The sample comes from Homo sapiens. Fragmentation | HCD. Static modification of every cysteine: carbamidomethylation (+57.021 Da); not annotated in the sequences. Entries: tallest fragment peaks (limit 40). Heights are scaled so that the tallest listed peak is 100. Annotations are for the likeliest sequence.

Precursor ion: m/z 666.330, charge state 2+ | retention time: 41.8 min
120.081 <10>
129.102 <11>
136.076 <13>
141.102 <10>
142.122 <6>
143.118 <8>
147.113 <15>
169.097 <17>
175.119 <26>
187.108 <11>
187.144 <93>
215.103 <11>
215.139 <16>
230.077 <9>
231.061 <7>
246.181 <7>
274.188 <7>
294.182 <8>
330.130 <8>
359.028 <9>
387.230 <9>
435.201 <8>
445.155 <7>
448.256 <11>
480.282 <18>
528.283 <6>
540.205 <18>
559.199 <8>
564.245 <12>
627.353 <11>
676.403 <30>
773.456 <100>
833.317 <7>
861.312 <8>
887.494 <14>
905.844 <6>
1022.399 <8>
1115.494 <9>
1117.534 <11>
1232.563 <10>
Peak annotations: 120.081 F immonium; 129.102 y1-H2O; 147.113 y1; 187.108 a2; 215.103 b2; 230.077 internal DN; 231.061 internal DD; 246.181 y2; 294.182 internal PPV; 330.130 b3; 387.230 y7++; 445.155 b4; 480.282 y4; 528.283 internal PPVSF; 559.199 b5; 627.353 internal PPVSFV; 676.403 y6; 773.456 y7; 887.494 y8
Ranked matches:
1. VDDDNPPVSFVK	0.99
Share of listed intensity explained: 49%
Protein match: WD repeat-containing protein 5B (WDR5B, Q86VZ2)
Protein positions: 206-217
Organism: Homo sapiens
Observed mass: 1330.645 Da